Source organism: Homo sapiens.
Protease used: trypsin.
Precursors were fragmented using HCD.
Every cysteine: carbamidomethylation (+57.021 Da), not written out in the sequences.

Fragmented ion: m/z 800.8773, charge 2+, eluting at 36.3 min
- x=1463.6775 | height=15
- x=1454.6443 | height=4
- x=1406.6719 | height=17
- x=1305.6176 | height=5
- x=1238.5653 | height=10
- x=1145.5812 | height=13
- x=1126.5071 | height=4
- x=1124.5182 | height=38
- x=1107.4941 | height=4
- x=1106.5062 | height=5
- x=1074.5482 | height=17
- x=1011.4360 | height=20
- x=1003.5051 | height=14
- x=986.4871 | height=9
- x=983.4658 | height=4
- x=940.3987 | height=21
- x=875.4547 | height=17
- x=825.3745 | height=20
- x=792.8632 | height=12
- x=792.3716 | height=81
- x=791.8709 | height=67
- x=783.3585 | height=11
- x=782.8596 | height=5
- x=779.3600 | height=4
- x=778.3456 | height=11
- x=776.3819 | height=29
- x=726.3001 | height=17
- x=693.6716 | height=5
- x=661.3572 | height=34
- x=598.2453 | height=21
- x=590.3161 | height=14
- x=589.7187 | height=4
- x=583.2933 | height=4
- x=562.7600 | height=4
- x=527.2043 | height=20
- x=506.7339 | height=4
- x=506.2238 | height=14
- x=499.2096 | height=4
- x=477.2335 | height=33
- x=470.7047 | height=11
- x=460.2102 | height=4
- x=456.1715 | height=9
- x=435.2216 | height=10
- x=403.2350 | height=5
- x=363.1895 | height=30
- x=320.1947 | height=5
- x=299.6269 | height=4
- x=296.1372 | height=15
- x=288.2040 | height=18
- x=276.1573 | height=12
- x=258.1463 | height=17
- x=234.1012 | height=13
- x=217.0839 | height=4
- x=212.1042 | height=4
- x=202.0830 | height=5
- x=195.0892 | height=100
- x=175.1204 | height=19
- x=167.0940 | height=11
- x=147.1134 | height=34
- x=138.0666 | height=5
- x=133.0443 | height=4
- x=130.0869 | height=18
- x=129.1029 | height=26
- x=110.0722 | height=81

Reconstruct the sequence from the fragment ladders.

The neutral mass of the precursor (m/z 800.8773, 2+) is 1599.740 Da.

Here is the y series, read from the C-terminus and starting from water plus a proton (19.018):
y1 147.1134: +128.0956 = K
y2 276.1573: +129.0439 = possibly E
y3 363.1895: +87.0322 = S
y4 477.2335: +114.0440 = N
y5 590.3161: +113.0826 = L/I
y6 661.3572: +71.0411 = A
y7 776.3819: +115.0247 = D
y8 875.4547: +99.0728 = V
y9 1003.5051: +128.0504 = Q
y10 1074.5482: +71.0431 = A
y11 1145.5812: +71.0330 = A
y12 1305.6176: +160.0364 = C(+57.02)
y13 1406.6719: +101.0543 = T
y14 1463.6775: +57.0056 = G
Whole peptide (MH+) minus the last y ion: 137.07 = H

b ions, from the N-terminus, starting at a proton (1.007):
b2 195.0892: +194.0819 = a gap that could be G + H
b3 296.1372: +101.0480 = T
b4 456.1715: +160.0343 = C(+57.02)
b5 527.2043: +71.0328 = A
b6 598.2453: +71.0410 = A
b7 726.3001: +128.0548 = Q
b8 825.3745: +99.0744 = V
b9 940.3987: +115.0242 = D
b10 1011.4360: +71.0373 = A
b11 1124.5182: +113.0822 = L/I
b12 1238.5653: +114.0471 = N
b14 1454.6443: +216.0790 = a gap that could be D + T, or E + S
Remainder from the last b ion to MH+ minus water: 128.09 = K

Reading, N- to C-terminus: HGTCAAQVDALNS<129.0439>K (unresolved stretches are given as masses). Read L as L or I.

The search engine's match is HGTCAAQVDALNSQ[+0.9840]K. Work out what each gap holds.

Q[+0.9840] weighs 129.043, for the gap of 129.0439.
Whole peptide: calculated 1599.731 Da, measured 1599.740.

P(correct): 0.99
Labelled peaks: {"110.0722": "imm(H)", "129.1029": "y1-H2O", "130.0869": "y1-NH3", "133.0443": "imm(C(cam))", "147.1134": "y1", "167.0940": "a2", "195.0892": "b2", "202.0830": "internal NS", "217.0839": "internal SQ[+0.9840]", "258.1463": "y2-H2O", "276.1573": "y2", "296.1372": "b3", "363.1895": "y3", "456.1715": "b4", "460.2102": "y4-NH3", "470.7047": "b9++", "477.2335": "y4", "499.2096": "a5", "506.2238": "b10++", "527.2043": "b5", "562.7600": "b11++", "590.3161": "y5", "598.2453": "b6", "661.3572": "y6", "726.3001": "b7", "776.3819": "y7", "791.8709": "precursor-H2O++", "792.3716": "precursor-NH3++", "825.3745": "b8", "875.4547": "y8", "940.3987": "b9", "986.4871": "y9-NH3", "1003.5051": "y9", "1011.4360": "b10", "1074.5482": "y10", "1106.5062": "b11-H2O", "1107.4941": "b11-NH3", "1124.5182": "b11", "1145.5812": "y11", "1238.5653": "b12", "1305.6176": "y12", "1406.6719": "y13", "1454.6443": "b14", "1463.6775": "y14"}